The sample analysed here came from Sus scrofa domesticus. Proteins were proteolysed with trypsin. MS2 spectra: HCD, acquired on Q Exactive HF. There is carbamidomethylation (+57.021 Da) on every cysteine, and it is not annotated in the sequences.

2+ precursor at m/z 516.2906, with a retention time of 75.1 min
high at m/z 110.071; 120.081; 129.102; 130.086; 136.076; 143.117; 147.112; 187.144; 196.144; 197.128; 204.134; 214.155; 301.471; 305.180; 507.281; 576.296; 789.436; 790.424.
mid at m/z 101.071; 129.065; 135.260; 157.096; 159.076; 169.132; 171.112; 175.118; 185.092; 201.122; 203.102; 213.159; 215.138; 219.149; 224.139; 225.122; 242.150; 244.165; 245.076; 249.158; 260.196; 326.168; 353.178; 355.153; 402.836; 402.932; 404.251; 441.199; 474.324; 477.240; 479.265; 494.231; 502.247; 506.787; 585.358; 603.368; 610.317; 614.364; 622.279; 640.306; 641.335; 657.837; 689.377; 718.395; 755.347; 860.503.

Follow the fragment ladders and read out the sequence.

Precursor m/z 516.2906 at 2+ works out to 1030.567 Da neutral mass.

Take water plus a proton (19.018) as the start and read the y series from the C-terminus:
y1 147.112: +128.094 = K
y2 204.134: +57.022 = G
y3 305.180: +101.046 = T
y4 404.251: +99.071 = V
y6 576.296: +172.045 = perhaps D + G (order unknown)
y7 689.377: +113.081 = L/I
y8 790.424: +101.047 = T
Subtract the last y ion from the whole peptide (MH+): 241.15 = perhaps L/I + Q (order unknown)

Putting the steps together: [gap 241.15]TL[gap 172.045]VTGK. This is not a full sequence. I and L are not distinguished.

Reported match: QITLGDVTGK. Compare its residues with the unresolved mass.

Gap 241.15 -> QI (241.143)
Gap 172.045 -> GD (172.048)
Total: 1030.566 Da calculated, 1030.567 Da from the precursor.

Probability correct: 0.99
Identified fragments: 101.07 [a1], 129.10 [y1-H2O], 130.09 [y1-NH3], 147.11 [y1], 204.13 [y2], 214.16 [a2], 224.14 [b2-H2O], 225.12 [b2-NH3], 242.15 [b2], 305.18 [y3], 326.17 [b3-NH3], 404.25 [y4], 502.25 [y5-NH3], 507.28 [p-H2O^2+], 576.30 [y6], 610.32 [b6-H2O], 689.38 [y7], 790.42 [y8]